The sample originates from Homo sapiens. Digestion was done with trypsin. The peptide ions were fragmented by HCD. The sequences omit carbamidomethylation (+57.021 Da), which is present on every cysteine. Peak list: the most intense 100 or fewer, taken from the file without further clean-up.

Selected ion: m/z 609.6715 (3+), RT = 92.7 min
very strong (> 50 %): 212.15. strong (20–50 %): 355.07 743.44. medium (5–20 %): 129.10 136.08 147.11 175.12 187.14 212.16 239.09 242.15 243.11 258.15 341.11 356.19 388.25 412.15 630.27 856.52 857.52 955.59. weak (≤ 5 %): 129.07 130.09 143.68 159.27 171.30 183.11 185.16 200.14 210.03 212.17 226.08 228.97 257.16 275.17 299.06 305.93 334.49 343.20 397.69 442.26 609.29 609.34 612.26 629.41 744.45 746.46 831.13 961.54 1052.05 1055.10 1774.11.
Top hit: ENDAVTIQVLNQLIQK at M+1, probable
Modified residues: none
Explained intensity: 39%
Cleavages seen: 7 of 15
From protein: Vacuolar protein sorting-associated protein 35 (VPS35, Q96QK1)
Species: Homo sapiens
Precursor neutral mass: 1825.993 Da (M+1 peak)
Order not shown by the fragments: E1-T6, I7-Q8, N11-L13
Matched peaks: 743.44 y6, 856.52 y7, 147.11 y1, 341.11 b3-H2O, 412.15 b4-H2O, 356.19 internal-LNQ, 258.15 y2-NH3, 955.59 y8, 388.25 y3, 129.10 y1-H2O, 630.27 b6, 857.52 y7 isotope, 343.20 internal-TIQ, 612.26 b6-H2O, 226.08 b2-H2O, 744.45 y6 isotope, 442.26 internal-VTIQ, 257.16 y2-H2O, 130.09 y1-NH3, 275.17 y2, 609.34 p+++